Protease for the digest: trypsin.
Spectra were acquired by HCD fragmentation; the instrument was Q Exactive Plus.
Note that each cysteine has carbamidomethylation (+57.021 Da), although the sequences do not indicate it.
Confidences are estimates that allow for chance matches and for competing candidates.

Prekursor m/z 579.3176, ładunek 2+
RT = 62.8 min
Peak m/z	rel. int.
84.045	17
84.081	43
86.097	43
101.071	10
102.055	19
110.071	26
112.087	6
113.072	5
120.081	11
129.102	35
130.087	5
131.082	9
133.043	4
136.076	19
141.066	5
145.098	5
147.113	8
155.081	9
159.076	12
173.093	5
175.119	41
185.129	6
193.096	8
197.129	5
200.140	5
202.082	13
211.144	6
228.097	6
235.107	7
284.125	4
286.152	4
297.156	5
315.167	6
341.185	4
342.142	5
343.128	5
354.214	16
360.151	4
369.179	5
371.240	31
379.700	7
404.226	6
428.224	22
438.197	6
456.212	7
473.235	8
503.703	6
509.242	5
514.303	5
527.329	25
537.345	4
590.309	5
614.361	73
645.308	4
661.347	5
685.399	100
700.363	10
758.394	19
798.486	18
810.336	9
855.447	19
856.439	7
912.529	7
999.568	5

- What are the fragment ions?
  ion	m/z
y7	685.399
y6	614.361
imm(L/I)	86.097
y1	175.119
y3	371.240
y5	527.329
y8	798.486
y3-NH3	354.214
internal-SN	202.082
b2	159.076
a2	131.082
b5	473.235
b5-NH3	456.212
y9	912.529
b3-H2O	228.097
internal-SNL	315.167
imm(R-NH3)	112.087
internal-LA	185.129
internal-SNL-H2O	297.156
b4-H2O	342.142
b4-NH3	343.128
b2-H2O	141.066
internal-VP	197.129
b4	360.151
internal-SGVP	341.185

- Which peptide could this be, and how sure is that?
  * GTSNLASGVPVR (99%)